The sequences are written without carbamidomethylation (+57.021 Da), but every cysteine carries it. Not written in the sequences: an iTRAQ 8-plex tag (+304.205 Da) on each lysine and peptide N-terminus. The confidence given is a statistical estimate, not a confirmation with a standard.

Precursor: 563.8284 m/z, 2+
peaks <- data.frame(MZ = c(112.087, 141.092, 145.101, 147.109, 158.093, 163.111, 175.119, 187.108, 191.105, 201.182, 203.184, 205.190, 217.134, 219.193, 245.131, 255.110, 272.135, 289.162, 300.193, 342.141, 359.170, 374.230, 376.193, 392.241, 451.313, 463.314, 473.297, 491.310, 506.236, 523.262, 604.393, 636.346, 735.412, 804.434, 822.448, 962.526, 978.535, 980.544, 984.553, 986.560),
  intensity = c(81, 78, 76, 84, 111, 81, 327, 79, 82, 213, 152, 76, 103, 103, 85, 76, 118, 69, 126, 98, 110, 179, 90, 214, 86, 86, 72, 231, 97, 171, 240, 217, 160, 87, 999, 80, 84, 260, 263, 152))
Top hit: SVLFSNR
Estimated confidence: very strong
Alternative assignments: n/a
PTMs: only the fixed ones
Formula: C43[13C]7H83N14[15N]O14
Precursor error: -2.4 ppm
Matched intensity: 39%
Observed mass: 1125.642 Da
Annotated peaks: imm. R-NH3 (112.087) | y1-NH3 (158.093) | y1 (175.119) | y2-NH3 (272.135) | y2 (289.162) | y3-NH3 (359.170) | y3 (376.193) | b1 (392.241) | a2 (463.314) | b2-H2O (473.297) | b2 (491.310) | y4-NH3 (506.236) | y4 (523.262) | b3 (604.393) | y5 (636.346) | y6 (735.412)

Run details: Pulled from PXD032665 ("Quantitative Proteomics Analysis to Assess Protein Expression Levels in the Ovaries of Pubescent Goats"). The sample comes from Capra hircus. Sample details: strain: Anhui white goat; material: ovary; itraq mix: prepubertal and pubertal ovaries. Protein cleavage by trypsin. The data come from Q Exactive HF.